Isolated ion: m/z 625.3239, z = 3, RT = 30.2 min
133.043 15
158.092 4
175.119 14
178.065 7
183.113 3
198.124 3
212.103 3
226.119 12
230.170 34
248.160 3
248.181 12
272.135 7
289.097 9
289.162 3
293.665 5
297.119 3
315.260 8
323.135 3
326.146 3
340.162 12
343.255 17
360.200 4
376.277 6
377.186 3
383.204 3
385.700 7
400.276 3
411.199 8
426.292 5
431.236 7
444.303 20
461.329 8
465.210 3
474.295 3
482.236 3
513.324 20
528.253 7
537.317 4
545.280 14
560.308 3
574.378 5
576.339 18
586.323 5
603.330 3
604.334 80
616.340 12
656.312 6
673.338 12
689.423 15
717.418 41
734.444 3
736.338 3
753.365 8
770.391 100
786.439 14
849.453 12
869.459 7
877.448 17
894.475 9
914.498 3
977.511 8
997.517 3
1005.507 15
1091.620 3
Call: (+229.16)-ITC(+57.02)LC(+57.02)QVPQNAANR
Posterior probability: 99%
Chemical formula: C74[13C]4H133N24[15N]O24S2
Precursor error: -0.1 ppm
Share of listed intensity explained: 79%
Cleavages seen: 13 of 13
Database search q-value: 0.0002
Organism: Rattus norvegicus
Measured neutral mass: 1872.950 Da
What each peak is:
133.043 15 imm C(cam)
158.092 4 y_1-NH3
175.119 14 y_1
178.065 7 none
183.113 3 none
198.124 3 internal-PQ-CO
212.103 3 none
226.119 12 internal-PQ
230.170 34 cleaved tag
248.160 3 none
248.181 12 none
272.135 7 y_2-NH3
289.097 9 internal-C(+57.02)Q
289.162 3 y_2
293.665 5 none
297.119 3 none
315.260 8 a_1
323.135 3 none
326.146 3 none
340.162 12 internal-PQN
343.255 17 b_1
360.200 4 y_3
376.277 6 none
377.186 3 y_7-NH3++
383.204 3 none
385.700 7 y_7++
400.276 3 none
411.199 8 internal-PQNA
426.292 5 b_2-H2O
431.236 7 y_4
444.303 20 b_2
461.329 8 none
465.210 3 none
474.295 3 none
482.236 3 internal-PQNAA
513.324 20 none
528.253 7 y_5-NH3
537.317 4 none
545.280 14 y_5
560.308 3 none
574.378 5 none
576.339 18 a_3
586.323 5 b_3-H2O
603.330 3 none
604.334 80 b_3
616.340 12 none
656.312 6 y_6-NH3
673.338 12 y_6
689.423 15 a_4
717.418 41 b_4
734.444 3 none
736.338 3 none
753.365 8 y_7-NH3
770.391 100 y_7
786.439 14 none
849.453 12 a_5
869.459 7 y_8
877.448 17 b_5
894.475 9 none
914.498 3 none
977.511 8 a_6
997.517 3 y_9
1005.507 15 b_6
1091.620 3 none

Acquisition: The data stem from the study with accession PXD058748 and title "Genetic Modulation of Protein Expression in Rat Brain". The origin of the sample is Rattus norvegicus. The sample: material: whole brain. Protease for the digest: trypsin. Instrument used: Orbitrap Fusion. Fragmentation used: HCD.